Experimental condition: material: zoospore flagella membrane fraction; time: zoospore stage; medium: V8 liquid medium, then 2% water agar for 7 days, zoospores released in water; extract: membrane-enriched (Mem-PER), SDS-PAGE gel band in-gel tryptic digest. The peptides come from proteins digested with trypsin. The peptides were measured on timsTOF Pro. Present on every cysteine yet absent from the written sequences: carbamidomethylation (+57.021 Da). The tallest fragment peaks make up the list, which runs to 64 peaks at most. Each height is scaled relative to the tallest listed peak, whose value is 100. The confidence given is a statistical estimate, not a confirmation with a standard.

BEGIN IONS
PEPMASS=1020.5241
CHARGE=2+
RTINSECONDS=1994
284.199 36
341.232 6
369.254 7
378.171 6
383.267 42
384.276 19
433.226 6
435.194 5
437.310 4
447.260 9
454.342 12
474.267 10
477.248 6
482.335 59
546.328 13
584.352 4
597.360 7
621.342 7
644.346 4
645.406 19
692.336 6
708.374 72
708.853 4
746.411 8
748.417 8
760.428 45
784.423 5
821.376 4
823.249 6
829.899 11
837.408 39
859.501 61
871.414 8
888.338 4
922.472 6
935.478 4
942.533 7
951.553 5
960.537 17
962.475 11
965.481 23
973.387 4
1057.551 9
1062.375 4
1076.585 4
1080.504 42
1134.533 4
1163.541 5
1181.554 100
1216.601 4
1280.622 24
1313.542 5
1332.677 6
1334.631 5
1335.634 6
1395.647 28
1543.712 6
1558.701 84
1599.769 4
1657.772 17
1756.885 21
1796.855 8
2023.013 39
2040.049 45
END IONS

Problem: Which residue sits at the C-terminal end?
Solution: It is lysine (K).

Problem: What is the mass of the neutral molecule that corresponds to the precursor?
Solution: 2039.034 Da, i.e. (m/z − 1.00728) × 2.

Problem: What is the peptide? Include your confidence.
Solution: {"GIIVVYDVTDQESFNNVK": "secure"}

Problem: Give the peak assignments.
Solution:
284.199 → b3
378.171 → VYD internal
383.267 → b4
454.342 → a5
474.267 → y4
482.335 → b5
621.342 → y5
645.406 → b6
708.374 → y6
760.428 → b7
837.408 → y7
859.501 → b8
935.478 → y16++
942.533 → b9-H2O
960.537 → b9
965.481 → y8
1057.551 → b10-H2O
1080.504 → y9
1163.541 → y10-H2O
1181.554 → y10
1280.622 → y11
1332.677 → b12
1395.647 → y12
1558.701 → y13
1657.772 → y14
1756.885 → y15
2040.049 → parent

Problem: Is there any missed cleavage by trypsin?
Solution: Count: 0.

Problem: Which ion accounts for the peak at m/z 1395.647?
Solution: The identity of the m/z 1395.647 peak is y12: the last 12 residues (DVTDQESFNNVK), charge 1+.